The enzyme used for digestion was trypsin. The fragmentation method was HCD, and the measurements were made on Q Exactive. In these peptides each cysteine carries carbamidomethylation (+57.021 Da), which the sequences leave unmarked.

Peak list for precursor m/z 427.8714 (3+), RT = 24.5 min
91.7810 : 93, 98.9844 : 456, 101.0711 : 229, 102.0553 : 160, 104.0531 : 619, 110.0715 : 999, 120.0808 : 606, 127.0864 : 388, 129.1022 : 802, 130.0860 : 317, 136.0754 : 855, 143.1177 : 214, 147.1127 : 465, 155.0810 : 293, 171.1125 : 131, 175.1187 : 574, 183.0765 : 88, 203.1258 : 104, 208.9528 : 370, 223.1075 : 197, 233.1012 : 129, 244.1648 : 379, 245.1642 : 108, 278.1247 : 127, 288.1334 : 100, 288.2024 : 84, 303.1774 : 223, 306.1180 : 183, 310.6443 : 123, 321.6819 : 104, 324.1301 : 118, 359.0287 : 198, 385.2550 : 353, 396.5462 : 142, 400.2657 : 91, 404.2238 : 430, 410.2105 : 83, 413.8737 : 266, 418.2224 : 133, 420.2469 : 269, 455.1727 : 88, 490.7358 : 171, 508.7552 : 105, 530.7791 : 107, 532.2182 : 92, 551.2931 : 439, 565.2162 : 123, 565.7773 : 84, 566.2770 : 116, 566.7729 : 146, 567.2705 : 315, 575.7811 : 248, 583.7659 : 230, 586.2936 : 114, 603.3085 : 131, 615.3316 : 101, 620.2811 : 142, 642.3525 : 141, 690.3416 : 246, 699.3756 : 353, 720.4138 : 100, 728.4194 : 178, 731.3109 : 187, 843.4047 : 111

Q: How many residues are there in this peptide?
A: A total of 10 residues.

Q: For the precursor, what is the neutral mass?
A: 1280.592 Da, from (m/z − 1.00728) × 3.

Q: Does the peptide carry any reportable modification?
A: No, none to report.

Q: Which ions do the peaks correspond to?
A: y1 +R = 175.12; y2 +Q = 303.18; y3 +T = 404.22; y4 +F = 551.29; y9^2 = 575.78; b4 = 532.22; b6 +AQ = 731.31; y9-H2O^2 = 566.77; y9-NH3^2 = 567.27; immonium Q = 101.07; immonium E = 102.06; immonium M = 104.05; immonium F = 120.08

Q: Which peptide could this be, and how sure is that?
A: MERDAQFTQR
ID confidence: 99%
Not ruled out: none found

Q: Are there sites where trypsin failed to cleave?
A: The peptide has 1, after R3.